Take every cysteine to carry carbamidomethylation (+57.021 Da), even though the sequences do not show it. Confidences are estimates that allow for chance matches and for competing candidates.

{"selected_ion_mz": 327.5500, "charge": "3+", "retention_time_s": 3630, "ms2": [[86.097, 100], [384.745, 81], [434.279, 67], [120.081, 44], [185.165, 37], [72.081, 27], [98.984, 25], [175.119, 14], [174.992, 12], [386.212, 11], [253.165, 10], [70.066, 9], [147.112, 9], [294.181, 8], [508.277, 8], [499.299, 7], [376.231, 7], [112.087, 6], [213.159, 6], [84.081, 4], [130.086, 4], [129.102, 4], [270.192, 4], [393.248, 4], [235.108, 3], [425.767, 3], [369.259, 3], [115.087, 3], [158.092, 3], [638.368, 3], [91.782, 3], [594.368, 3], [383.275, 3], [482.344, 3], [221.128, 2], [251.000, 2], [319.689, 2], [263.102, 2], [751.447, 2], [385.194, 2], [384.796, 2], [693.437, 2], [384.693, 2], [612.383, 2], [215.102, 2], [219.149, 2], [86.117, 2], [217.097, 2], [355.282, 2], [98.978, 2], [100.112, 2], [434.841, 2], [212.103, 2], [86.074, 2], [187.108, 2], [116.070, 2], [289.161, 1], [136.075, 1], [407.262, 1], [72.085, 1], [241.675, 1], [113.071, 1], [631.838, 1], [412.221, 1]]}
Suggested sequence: LVLRIPNR
Assignment confidence: firm, 99%
Alternatives: nothing close
Formula: C44H81N15O10
Calculated monoisotopic mass: 979.6291 Da
Mass error: -0.9 ppm
Matched intensity: 68%
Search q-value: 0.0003
Precursor neutral mass: 979.628 Da
Order not shown by the fragments: L3-R4
Fragment assignments:
m/z 70.066: P immonium
m/z 72.081: V immonium
m/z 86.097: L/I immonium
m/z 112.087: R-NH3 immonium
m/z 158.092: y(1)-NH3
m/z 175.119: y(1)
m/z 185.165: a(2)
m/z 212.103: internal PN
m/z 213.159: b(2)
m/z 241.675: b(4)++
m/z 270.192: internal LR
m/z 289.161: y(2)
m/z 319.689: y(5)-NH3++
m/z 369.259: internal VLR
m/z 376.231: y(6)-NH3++
m/z 383.275: internal LRI
m/z 384.745: y(6)++
m/z 386.212: y(3)
m/z 425.767: y(7)-NH3++
m/z 434.279: y(7)++
m/z 482.344: b(4)
m/z 499.299: y(4)
m/z 638.368: y(5)-NH3

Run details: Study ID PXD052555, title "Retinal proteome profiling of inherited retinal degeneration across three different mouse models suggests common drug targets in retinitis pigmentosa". Species sampled: Mus musculus. Enzymatic digestion was performed using trypsin. Spectra were acquired by HCD fragmentation; the instrument was Q Exactive.